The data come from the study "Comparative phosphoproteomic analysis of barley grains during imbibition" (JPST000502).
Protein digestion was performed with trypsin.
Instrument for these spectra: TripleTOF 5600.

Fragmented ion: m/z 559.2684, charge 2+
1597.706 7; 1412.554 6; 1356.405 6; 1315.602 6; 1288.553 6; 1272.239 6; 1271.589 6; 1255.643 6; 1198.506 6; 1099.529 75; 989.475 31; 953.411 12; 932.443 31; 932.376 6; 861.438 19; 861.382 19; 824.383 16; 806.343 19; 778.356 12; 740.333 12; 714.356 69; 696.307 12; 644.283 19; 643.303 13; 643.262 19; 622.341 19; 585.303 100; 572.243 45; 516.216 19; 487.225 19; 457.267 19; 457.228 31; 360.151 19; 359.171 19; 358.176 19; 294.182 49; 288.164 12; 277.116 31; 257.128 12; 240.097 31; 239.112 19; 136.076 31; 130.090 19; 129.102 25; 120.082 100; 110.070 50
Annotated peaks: 294.182 is y2 +FK, 585.303 is y5 +GAY, 714.356 is y6 +E, 932.443 is y8 +AF, 989.475 is y9 +G, 257.128 is b3 +QGA, 129.102 is y1-H2O, 239.112 is b3-H2O, 240.097 is b3-NH3, 516.216 is b5-NH3, 572.243 is b6-H2O, 806.343 is b8-H2O, 953.411 is b9-H2O, 120.082 is Imm-F, 136.076 is Imm-Y
Proposed sequence: QGAFEGAYFK
Confidence: very strong
Mods: none | Chemical formula: C53H72N12O15 | Precursor mass error: -1.6 ppm | Matched intensity: 53% | Bond coverage: 6 of 9 | Precursor neutral mass: 1116.522 Da | Peptide ends: one end was not made by the enzyme | Residues whose order the peaks leave open: G6-Y8, F9-K10